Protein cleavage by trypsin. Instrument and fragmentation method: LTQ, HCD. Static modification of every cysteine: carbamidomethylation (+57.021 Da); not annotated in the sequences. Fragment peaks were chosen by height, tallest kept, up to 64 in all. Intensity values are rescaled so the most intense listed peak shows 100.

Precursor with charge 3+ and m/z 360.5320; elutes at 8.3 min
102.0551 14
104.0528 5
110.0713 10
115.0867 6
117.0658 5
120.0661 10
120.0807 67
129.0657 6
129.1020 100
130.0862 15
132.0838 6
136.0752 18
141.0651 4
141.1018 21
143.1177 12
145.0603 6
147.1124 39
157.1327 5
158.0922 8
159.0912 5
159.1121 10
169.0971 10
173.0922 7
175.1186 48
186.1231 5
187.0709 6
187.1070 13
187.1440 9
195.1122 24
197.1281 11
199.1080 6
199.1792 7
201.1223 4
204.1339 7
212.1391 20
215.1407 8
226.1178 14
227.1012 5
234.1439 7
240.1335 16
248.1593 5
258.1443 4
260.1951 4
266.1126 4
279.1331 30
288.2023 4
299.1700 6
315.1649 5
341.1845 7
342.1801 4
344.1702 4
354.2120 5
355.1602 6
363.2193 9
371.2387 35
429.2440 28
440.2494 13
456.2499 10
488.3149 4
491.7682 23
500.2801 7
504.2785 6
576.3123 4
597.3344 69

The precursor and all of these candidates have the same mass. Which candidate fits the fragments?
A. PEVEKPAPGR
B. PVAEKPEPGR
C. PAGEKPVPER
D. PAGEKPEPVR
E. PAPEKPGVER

Result: D, PAGEKPEPVR.

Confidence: confident
Fragment annotation: imm. E = 102.0551 | a2+ = 141.1018 | y1-NH3+ = 158.0922 | b2+ = 169.0971 | y1+ = 175.1186 | y3++ = 186.1231 | b3+ = 226.1178 | y5++ = 299.1700 | internal GEK = 315.1649 | y3-NH3+ = 354.2120 | b4+ = 355.1602 | y6++ = 363.2193 | y3+ = 371.2387 | y8++ = 456.2499 | y9++ = 491.7682 | y4+ = 500.2801 | y5+ = 597.3344